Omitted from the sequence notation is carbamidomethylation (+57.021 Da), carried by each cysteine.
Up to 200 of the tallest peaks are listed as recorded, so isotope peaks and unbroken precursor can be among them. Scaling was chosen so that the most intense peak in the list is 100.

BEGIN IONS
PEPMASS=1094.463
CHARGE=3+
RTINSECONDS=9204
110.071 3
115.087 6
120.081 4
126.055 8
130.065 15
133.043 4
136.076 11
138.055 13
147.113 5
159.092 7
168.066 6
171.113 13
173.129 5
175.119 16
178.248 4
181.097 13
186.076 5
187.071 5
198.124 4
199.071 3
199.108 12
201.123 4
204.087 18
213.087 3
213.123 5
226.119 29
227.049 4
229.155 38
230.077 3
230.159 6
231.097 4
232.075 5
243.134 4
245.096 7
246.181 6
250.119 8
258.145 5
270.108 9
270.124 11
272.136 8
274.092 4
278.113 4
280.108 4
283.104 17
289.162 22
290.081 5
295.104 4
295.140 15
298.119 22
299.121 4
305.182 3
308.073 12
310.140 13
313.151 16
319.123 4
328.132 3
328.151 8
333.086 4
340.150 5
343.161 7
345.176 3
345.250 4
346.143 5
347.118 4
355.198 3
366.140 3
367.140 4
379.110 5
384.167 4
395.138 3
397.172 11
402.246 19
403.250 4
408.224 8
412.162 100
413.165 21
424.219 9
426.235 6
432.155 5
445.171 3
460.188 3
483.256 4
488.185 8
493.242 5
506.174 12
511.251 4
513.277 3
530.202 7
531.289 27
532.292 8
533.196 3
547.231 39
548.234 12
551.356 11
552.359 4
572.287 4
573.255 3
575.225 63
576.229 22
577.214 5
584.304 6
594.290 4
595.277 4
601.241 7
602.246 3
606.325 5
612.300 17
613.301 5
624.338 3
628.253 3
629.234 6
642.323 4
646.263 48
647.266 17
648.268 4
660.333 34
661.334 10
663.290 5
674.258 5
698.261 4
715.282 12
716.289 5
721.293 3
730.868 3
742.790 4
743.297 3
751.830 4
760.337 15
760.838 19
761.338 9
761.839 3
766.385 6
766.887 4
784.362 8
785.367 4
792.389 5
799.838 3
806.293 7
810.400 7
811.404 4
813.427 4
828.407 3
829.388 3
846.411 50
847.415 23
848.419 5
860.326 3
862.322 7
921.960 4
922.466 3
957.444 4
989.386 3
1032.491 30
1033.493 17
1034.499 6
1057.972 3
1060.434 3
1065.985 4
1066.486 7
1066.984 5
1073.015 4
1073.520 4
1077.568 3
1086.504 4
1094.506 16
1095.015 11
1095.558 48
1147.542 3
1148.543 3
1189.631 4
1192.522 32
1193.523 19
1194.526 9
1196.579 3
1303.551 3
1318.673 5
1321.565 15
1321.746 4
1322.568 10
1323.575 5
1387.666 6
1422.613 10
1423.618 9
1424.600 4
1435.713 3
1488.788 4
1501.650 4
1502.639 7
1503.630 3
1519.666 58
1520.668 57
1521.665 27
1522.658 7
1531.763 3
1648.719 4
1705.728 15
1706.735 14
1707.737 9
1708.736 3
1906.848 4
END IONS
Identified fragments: 175.119 [y1], 289.162 [y2], 402.246 [y3], 531.289 [y4], 660.333 [y5], 846.411 [y6], 1032.491 [y7], 1192.522 [y8], 1321.565 [y9], 1422.613 [y10], 1519.666 [y11], 760.337 [y11++], 1648.719 [y12], 1705.728 [y13], 1065.985 [y17++], 298.119 [b2], 412.162 [b3], 575.225 [b4], 646.263 [b5], 806.293 [b6], 272.136 [y2-NH3], 513.277 [y4-H2O], 642.323 [y5-H2O], 828.407 [y6-H2O], 829.388 [y6-NH3], 1303.551 [y9-H2O], 1501.650 [y11-H2O], 1502.639 [y11-NH3], 751.830 [y11-NH3++], 280.108 [b2-H2O], 395.138 [b3-NH3], 628.253 [b5-H2O], 629.234 [b5-NH3], 270.124 [a2], 384.167 [a3], 547.231 [a4], 171.113 [internal LG], 173.129 [internal SL-CO], 181.097 [internal PT-H2O], 187.071 [internal GE], 198.124 [internal PQ-CO], 199.108 [internal PT], 201.123 [internal SL], 213.087 [internal TE-H2O], 226.119 [internal PQ], 231.097 [internal TE], 232.075 [internal AC], 243.134 [internal EI], 245.096 [internal M[Oxidation]P], 250.119 [internal NY-CO], 258.145 [internal SLG], 278.113 [internal NY], 290.081 [internal EC], 295.140 [internal PQS-H2O], 308.073 [internal CM[Oxidation]], 310.140 [internal EPT-H2O], 313.151 [internal PQS], 319.123 [internal CW-CO], 328.132 [internal M[Oxidation]PT-H2O], 328.151 [internal EPT], 346.143 [internal M[Oxidation]PT], 347.118 [internal CW], 379.110 [internal ACM[Oxidation]], 424.219 [internal PTPQ], 426.235 [internal PQSL], 445.171 [internal WEE], 483.256 [internal PQSLG], 488.185 [internal PTEC], 506.174 [internal CM[Oxidation]PT], 511.251 [internal PTPQS], 533.196 [internal CWW], 612.300 [internal PQSLGE], 624.338 [internal PTPQSL], 674.258 [internal PTECW], 133.043 [imm. C(cam)], 136.076 [imm. Y], 159.092 [imm. W], 299.121 [b2 isotope], 403.250 [y3 isotope], 413.165 [b3 isotope], 532.292 [y4 isotope], 548.234 [a4 isotope], 576.229 [b4 isotope], 613.301 [internal PQSLGE isotope], 647.266 [b5 isotope], 648.268 [b5 2nd isotope], 661.334 [y5 isotope], 760.838 [y11++ isotope], 761.338 [y11++ 2nd isotope], 761.839 [y11++ 3rd isotope], 847.415 [y6 isotope], 848.419 [y6 2nd isotope], 1033.493 [y7 isotope], 1034.499 [y7 2nd isotope], 1066.486 [y17++ isotope], 1066.984 [y17++ 2nd isotope], 1193.523 [y8 isotope], 1194.526 [y8 2nd isotope], 1322.568 [y9 isotope], 1323.575 [y9 2nd isotope], 1423.618 [y10 isotope], 1503.630 [y11-NH3 isotope], 1520.668 [y11 isotope], 1521.665 [y11 2nd isotope], 1522.658 [y11 3rd isotope], 1706.735 [y13 isotope], 1707.737 [y13 2nd isotope], 1708.736 [y13 3rd isotope]
Top hit: [Gln->pyro-Glu]-QWNYACM[Oxidation]PTPQSLGEPTECWWEEINR
P(correct): 99%
Modified residues: cyclisation to pyroglutamate on the N-terminus and oxidation on M7; Elemental formula: C144H201N37O46S3; Theoretical neutral mass: 3280.3689 Da; Intensity explained: 71%; Bonds covered: 19 of 25; Source protein: Dermatopontin (DPT, Q07507); Taxon: Homo sapiens

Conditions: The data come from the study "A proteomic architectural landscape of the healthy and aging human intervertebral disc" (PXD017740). Source species: Homo sapiens. The sample: material: intervertebral disc; extract: 4M guanidine hydrochloride extract, tryptic peptides; fraction: high pH reversed-phase fraction 2. The enzyme used for digestion was trypsin. Fragmentation by HCD; spectra measured on Orbitrap Fusion Lumos.